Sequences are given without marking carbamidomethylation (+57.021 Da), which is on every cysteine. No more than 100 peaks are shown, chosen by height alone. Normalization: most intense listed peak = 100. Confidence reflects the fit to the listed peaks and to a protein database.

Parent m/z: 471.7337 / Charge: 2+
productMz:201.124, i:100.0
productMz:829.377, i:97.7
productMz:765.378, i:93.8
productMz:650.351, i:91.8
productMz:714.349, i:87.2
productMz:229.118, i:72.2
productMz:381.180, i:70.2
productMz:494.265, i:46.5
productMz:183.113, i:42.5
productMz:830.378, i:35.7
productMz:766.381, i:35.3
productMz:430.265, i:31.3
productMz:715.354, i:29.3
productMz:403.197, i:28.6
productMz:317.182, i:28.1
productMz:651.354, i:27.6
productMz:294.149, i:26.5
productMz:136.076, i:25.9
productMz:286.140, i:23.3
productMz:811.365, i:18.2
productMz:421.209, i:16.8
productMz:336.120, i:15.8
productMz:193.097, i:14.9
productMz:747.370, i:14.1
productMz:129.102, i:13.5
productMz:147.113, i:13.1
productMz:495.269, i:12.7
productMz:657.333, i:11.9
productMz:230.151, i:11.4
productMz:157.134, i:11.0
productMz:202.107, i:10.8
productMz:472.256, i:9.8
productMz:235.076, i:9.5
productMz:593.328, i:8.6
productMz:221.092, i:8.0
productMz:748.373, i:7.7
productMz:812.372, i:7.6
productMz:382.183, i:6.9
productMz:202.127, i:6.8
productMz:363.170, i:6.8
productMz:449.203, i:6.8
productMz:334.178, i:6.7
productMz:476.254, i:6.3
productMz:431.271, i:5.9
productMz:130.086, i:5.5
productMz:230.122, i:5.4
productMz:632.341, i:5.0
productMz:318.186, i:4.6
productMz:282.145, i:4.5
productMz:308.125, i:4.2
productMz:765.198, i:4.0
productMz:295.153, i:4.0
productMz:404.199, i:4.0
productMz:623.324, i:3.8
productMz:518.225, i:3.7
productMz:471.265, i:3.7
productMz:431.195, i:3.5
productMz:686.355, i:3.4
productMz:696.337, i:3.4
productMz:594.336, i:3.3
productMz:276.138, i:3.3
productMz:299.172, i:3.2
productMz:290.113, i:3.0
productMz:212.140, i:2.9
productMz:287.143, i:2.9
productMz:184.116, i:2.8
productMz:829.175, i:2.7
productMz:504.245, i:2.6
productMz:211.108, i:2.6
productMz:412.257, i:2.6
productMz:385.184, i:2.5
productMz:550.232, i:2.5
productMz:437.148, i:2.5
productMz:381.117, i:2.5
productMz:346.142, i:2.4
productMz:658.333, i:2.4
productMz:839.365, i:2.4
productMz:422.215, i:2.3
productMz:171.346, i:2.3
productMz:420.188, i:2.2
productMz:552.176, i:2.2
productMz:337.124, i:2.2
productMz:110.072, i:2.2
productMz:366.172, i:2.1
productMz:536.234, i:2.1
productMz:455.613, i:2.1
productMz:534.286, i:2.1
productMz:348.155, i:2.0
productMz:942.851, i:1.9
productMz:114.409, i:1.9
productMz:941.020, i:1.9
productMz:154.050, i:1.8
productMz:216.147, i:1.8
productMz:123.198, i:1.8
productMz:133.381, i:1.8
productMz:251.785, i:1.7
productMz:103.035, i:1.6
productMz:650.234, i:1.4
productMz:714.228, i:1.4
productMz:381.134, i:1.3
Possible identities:
- LDGYLSM[Oxidation]K - very high, 99%
Formula: C41H67N9O14S | Monoisotopic mass: 941.4528 Da | Precursor error: +0.0 ppm | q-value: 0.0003 | Protein match: Neurotransmitter-gated ion-channel ligand-binding domain-containing protein (RvY_06743-1, A0A1D1V301) | Location: 79-86 | Species: Ramazzottius varieornatus | Precursor neutral mass: 941.453 Da | Order not fixed by the main ion series: none
Assigned peaks: 147.113 [y1], 294.149 [y2], 381.180 [y3], 494.265 [y4], 657.333 [y5], 714.349 [y6], 829.377 [y7], 229.118 [b2], 286.140 [b3], 449.203 [b4], 129.102 [y1-18], 130.086 [y1-17], 230.151 [y2-64], 276.138 [y2-18], 317.182 [y3-64], 363.170 [y3-18], 430.265 [y4-64], 476.254 [y4-18], 593.328 [y5-64], 650.351 [y6-64], 696.337 [y6-18], 765.378 [y7-64], 811.365 [y7-18], 211.108 [b2-18], 431.195 [b4-18], 201.124 [a2], 421.209 [a4], 193.097 [internal GY-28], 221.092 [internal GY], 235.076 [internal SM[Oxidation]], 334.178 [internal GYL], 336.120 [internal DGY], 136.076 [imm. Y], 202.127 [a2 isotope], 230.122 [b2 isotope], 287.143 [b3 isotope], 295.153 [y2 isotope], 318.186 [y3-64 isotope], 337.124 [internal DGY isotope], 382.183 [y3 isotope], 422.215 [a4 isotope], 431.271 [y4-64 isotope], 495.269 [y4 isotope], 594.336 [y5-64 isotope], 651.354 [y6-64 isotope], 658.333 [y5 isotope], 715.354 [y6 isotope], 766.381 [y7-64 isotope], 812.372 [y7-18 isotope], 830.378 [y7 isotope]

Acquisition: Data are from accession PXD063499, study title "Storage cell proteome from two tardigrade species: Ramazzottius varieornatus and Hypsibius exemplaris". Organisms in this study: Ramazzottius varieornatus and Hypsibius exemplaris. Sample conditions: material: storage cells; treatment: starved 48 h. The digest was prepared with trypsin. The peptide ions were fragmented by HCD; the mass spectrometer was Orbitrap Exploris 480.